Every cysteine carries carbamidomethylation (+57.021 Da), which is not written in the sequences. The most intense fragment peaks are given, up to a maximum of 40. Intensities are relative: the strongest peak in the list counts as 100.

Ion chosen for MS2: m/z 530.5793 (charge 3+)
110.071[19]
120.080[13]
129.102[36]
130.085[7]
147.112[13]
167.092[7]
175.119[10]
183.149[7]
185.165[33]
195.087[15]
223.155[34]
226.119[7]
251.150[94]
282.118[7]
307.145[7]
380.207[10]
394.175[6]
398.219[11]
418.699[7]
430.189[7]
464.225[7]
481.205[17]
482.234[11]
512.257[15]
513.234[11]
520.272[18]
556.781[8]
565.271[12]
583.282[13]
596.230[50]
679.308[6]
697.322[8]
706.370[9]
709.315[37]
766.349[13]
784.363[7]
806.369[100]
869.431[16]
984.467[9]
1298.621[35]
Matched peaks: 147.11 (y(1)), 307.15 (y(2)), 394.18 (y(3)), 481.21 (y(4)), 596.23 (y(5)), 709.32 (y(6)), 806.37 (y(7)), 195.09 (b(2)), 282.12 (b(3)), 482.23 (b(5)), 583.28 (b(6)), 697.32 (b(7)), 784.36 (b(8)), 129.10 (y(1)-H2O), 130.09 (y(1)-NH3), 464.23 (b(5)-H2O), 565.27 (b(6)-H2O), 679.31 (b(7)-H2O), 766.35 (b(8)-H2O), 167.09 (a(2)), 110.07 (immonium H)
Rank 1: GHSSLTNSPLDSSCK (99%)
Modifications: only the fixed ones
Formula: C63H104N20O26S
Calculated mass: 1588.7151 Da
Bond coverage: 12 of 14
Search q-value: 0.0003
Precursor neutral mass: 1588.716 Da
Residues the ladder does not order: G1-H2, S4-L5

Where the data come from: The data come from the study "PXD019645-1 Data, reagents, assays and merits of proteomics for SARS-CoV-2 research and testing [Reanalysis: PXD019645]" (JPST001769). Protease used: trypsin. MS used: Orbitrap Fusion Lumos.